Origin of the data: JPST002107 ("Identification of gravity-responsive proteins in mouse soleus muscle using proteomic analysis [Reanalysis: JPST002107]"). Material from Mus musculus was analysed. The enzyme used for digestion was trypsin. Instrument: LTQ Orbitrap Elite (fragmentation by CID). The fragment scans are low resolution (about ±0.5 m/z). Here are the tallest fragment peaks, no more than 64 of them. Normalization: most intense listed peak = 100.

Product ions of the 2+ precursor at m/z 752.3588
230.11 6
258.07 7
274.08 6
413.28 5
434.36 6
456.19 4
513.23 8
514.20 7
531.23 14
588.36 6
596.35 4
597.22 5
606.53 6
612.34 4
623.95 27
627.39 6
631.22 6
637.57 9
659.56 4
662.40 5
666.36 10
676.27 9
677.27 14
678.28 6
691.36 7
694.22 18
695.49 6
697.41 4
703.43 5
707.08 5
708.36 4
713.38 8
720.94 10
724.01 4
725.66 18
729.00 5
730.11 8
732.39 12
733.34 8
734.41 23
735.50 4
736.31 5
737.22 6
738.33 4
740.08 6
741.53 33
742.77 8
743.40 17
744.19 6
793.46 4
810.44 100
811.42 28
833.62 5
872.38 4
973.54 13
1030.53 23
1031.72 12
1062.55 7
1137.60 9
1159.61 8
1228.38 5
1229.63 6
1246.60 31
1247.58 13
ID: [Carbamidomethyl]-SLSEGYPTAQHEK
Confidence: low, 50%
Observed mass: 1502.703 Da
Explained peaks: 230.11 a2, 413.28 y3, 456.19 b4-H2O, 513.23 b5-H2O, 531.23 b5, 612.34 y5, 623.95 y11++, 666.36 a6, 676.27 b6-H2O, 694.22 b6, 713.38 y6, 743.40 precursor-H2O++, 793.46 y7-NH3, 810.44 y7, 811.42 y7 M+1, 973.54 y8, 1030.53 y9, 1031.72 y9 M+1, 1159.61 y10, 1229.63 y11-NH3, 1246.60 y11, 1247.58 y11 M+1